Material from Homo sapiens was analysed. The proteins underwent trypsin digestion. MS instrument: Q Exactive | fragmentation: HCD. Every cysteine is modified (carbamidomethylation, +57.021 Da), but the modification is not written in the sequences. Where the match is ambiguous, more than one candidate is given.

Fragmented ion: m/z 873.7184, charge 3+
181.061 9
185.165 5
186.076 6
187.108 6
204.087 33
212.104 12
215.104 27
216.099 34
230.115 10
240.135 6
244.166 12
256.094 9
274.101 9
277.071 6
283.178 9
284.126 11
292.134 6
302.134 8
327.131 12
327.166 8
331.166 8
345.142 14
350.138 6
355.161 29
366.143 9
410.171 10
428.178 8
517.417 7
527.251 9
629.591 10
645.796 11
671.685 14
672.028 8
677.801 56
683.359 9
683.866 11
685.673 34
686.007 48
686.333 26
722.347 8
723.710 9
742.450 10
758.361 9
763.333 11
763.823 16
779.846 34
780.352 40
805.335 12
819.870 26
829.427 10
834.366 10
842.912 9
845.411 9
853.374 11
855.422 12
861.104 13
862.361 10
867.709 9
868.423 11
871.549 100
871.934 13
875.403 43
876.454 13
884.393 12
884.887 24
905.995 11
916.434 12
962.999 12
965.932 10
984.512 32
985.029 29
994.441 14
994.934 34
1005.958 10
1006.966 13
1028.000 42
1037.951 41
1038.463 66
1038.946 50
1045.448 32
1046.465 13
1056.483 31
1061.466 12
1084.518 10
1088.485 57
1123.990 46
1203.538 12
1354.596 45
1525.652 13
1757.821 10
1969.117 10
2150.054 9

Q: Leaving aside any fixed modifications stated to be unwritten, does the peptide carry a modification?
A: Yes, it has oxidation on M23.

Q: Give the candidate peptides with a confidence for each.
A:
1. VDSAATSGYEIGNPPDYRGQSCM[Oxidation]K	0.99

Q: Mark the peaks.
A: 187.108 = a_2 | 212.104 = internal-SAA-H2O | 215.104 = b_2 | 230.115 = internal-SAA | 284.126 = b_3-H2O | 302.134 = b_3 | 345.142 = internal-DSAA | 350.138 = internal-GYE | 355.161 = b_4-H2O | 527.251 = b_6-H2O | 645.796 = y_11-CH4SO++ | 677.801 = y_11++ | 763.333 = y_13++ | 819.870 = y_14++ | 834.366 = b_9-H2O | 867.709 = precursor-H2O+++ | 875.403 = y_15-H2O++ | 884.393 = y_15++ | 965.932 = y_16++ | 994.441 = y_17++ | 1005.958 = y_18-CH4SO++ | 1037.951 = y_18++ | 1045.448 = y_8 | 1056.483 = y_19-CH4SO++ | 1088.485 = y_19++ | 1123.990 = y_20++ | 1354.596 = y_11 | 1525.652 = y_13

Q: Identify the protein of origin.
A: Low molecular weight phosphotyrosine protein phosphatase (ACP1, P24666), residues 42 to 65.

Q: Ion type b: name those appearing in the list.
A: b2 and b3.

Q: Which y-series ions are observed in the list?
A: y8, y11, y13, y14, y15, y16, y17, y18, y19 and y20.

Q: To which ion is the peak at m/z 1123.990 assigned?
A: The peak at m/z 1123.990 is the ion y_20++, which here means the last 20 residues (ATSGYEIGNPPDYRGQSCMK), charge 2+.